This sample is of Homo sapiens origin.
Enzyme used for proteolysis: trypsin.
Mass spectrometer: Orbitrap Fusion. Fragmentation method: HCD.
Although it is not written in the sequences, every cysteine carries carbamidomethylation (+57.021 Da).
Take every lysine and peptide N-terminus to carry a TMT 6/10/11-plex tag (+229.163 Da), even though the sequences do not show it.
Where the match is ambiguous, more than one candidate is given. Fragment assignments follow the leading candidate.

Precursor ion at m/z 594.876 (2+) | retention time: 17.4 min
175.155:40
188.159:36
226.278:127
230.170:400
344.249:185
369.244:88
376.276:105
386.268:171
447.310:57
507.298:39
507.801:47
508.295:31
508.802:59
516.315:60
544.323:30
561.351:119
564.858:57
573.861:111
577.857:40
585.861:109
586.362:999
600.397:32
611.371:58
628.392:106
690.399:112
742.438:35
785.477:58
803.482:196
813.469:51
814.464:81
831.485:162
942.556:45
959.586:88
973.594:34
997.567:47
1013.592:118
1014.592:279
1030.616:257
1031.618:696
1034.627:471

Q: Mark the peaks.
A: y1 +K (376.276); y2 +A (447.310); y5 +GDA (690.399); y6 +L (803.482); b1 +R (386.268); b5 (742.438); b6 +A (813.469); y6-H2O (785.477); precursor-H2O^2+ (585.861); precursor-NH3^2+ (586.362); tag ion (230.170)

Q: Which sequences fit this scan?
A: RLGDAAK
ID confidence: fairly confident

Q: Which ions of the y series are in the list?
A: y1, y2, y5 and y6.

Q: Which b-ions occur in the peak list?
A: b1, b5 and b6.